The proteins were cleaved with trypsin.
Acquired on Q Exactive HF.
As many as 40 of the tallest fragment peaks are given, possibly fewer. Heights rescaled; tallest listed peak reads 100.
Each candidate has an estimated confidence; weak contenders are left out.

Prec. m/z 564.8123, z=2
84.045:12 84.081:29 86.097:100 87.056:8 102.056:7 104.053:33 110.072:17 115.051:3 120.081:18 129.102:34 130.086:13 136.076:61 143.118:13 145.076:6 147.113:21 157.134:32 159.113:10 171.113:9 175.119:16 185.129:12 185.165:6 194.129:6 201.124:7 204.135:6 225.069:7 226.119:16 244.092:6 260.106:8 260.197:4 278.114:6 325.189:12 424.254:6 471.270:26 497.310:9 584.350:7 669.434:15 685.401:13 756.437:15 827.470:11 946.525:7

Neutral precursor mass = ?
1127.610 Da. Working: subtract the proton mass 1.00728 from the m/z, then multiply by 2.

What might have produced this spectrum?
- LGMAATIPQAR 99%

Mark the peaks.
175.119 (y1), 471.270 (y4), 584.350 (y5), 685.401 (y6), 756.437 (y7), 827.470 (y8), 171.113 (b2), 143.118 (a2), 260.106 (internal GMA), 84.045 (imm(Q-NH3)), 86.097 (imm(L/I)), 104.053 (imm(M))

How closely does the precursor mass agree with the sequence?
Theory gives m/z 564.8133; the error is then -1.8 ppm.

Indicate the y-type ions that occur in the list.
y1, y4, y5, y6, y7 and y8.

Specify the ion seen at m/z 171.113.
You are looking at b2 at m/z 171.113, which corresponds to the first 2 residues (LG), charge 1+.